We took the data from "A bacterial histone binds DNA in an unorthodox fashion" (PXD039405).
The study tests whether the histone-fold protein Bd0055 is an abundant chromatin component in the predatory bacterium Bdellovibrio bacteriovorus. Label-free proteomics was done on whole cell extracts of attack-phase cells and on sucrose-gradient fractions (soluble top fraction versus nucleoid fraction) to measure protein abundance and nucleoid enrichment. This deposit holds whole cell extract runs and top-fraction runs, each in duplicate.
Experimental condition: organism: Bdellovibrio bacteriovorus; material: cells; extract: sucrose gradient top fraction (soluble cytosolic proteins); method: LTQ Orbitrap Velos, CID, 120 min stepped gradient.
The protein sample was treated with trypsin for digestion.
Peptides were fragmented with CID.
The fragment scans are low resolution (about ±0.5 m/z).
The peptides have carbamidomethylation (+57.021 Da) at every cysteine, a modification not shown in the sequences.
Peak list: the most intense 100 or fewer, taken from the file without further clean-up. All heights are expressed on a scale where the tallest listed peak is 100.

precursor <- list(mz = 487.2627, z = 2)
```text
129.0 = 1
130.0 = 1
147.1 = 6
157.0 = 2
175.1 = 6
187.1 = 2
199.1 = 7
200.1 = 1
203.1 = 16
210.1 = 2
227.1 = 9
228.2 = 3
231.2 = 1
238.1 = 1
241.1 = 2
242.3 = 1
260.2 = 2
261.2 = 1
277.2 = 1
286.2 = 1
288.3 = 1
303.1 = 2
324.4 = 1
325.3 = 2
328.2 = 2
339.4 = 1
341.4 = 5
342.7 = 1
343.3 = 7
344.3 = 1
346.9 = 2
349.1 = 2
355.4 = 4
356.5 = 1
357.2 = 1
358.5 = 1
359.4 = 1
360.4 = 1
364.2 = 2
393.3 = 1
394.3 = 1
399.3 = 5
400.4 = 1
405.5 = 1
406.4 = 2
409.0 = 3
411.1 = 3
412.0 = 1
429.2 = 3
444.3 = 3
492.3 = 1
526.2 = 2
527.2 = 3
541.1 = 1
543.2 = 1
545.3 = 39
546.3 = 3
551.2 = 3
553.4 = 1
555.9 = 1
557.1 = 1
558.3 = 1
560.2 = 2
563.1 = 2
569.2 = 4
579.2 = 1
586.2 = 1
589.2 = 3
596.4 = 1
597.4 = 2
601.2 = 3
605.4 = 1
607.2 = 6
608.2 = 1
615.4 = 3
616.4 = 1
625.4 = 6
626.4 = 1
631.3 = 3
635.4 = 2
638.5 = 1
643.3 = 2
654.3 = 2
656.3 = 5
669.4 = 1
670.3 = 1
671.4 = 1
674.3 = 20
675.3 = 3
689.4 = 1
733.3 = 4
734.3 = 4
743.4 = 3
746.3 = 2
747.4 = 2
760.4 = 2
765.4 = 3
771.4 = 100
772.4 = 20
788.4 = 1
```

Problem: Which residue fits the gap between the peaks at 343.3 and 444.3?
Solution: The separation is 101.0, consistent with threonine (T) at residue mass 101.0.

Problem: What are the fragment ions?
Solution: 147.1 is y1, 175.1 is a2, 203.1 is b2, 343.3 is y3, 411.1 is b4-18, 412.0 is b4-18+i, 429.2 is b4, 444.3 is y4, 527.2 is y5-18, 545.3 is y5, 546.3 is y5+i, 631.3 is b6, 656.3 is y6-18, 674.3 is y6, 675.3 is y6+i, 771.4 is y7, 772.4 is y7+i

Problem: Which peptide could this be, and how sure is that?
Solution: TTPETTPVK 0.99

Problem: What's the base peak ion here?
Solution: m/z 771.4 is due to y7, that is, the last 7 residues (PETTPVK), charge 1+.

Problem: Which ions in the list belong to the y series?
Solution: y1, y3, y4, y5, y6 and y7.

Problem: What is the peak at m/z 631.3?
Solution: m/z 631.3 is identified as b6, representing the first 6 residues (TTPETT), charge 1+.

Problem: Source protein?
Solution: TIGR03545 family protein (B9G79_04545, A0A1Z3N5Z5, Bdellovibrio bacteriovorus), residues 2 to 10.